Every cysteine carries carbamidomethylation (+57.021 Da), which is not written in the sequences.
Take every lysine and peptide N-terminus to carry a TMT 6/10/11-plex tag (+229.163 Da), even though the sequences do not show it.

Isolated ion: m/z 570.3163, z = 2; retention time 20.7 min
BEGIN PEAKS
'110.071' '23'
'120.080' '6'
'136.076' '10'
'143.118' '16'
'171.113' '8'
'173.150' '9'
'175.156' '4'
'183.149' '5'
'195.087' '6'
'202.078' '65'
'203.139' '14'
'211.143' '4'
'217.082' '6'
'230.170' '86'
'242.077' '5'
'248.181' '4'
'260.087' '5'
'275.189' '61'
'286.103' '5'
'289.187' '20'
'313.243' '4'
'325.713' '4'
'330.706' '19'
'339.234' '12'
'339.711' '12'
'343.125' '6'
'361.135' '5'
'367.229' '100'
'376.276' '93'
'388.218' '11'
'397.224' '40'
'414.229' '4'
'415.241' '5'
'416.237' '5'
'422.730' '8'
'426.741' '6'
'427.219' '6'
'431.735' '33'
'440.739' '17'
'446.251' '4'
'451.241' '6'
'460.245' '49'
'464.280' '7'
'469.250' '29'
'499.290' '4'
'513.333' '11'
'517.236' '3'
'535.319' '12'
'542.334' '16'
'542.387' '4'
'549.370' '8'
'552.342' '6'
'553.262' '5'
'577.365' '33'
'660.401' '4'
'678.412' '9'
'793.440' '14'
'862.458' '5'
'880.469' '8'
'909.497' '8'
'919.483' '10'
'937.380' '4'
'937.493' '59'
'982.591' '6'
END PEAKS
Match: HPLTDSGLA, probability 99%
Mods: only the fixed ones
Chemical formula: C47[13C]4H83N12[15N]O16
Calculated mass: 1138.6185 Da
Bond coverage: 7 of 8
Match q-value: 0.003
Precursor neutral mass: 1138.618 Da
Termini: one end was not made by the enzyme
Identified fragments: 110.071 (Imm-H); 143.118 (int(GL-CO)); 171.113 (int(GL)); 183.149 (int(PL-CO)); 203.139 (y2); 211.143 (int(PL)); 217.082 (int(TD)); 230.170 (intact tag); 242.077 (int(DSG-H2O)); 260.087 (int(DSG)); 330.706 (b4-H2O++); 339.234 (a1); 339.711 (b4++); 361.135 (int(TDSG)); 367.229 (b1); 388.218 (b5-H2O++); 397.224 (b5++); 427.219 (int(PLTD)); 431.735 (b6-H2O++); 440.739 (b6++); 460.245 (b7-H2O++); 464.280 (b2); 469.250 (b7++); 549.370 (a3); 577.365 (b3); 660.401 (b4-H2O); 678.412 (b4); 793.440 (b5); 862.458 (b6-H2O); 880.469 (b6); 909.497 (a7); 919.483 (b7-H2O); 937.493 (b7)

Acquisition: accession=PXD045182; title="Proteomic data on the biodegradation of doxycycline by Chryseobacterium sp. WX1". The sample derives from Chryseobacterium sp. P567. Sample details: strain: WX1; material: cells; time: 24 h; medium: doxycycline degradation medium. The peptides come from proteins digested with trypsin. The instrument was Orbitrap Exploris 480, and the fragmentation method was HCD.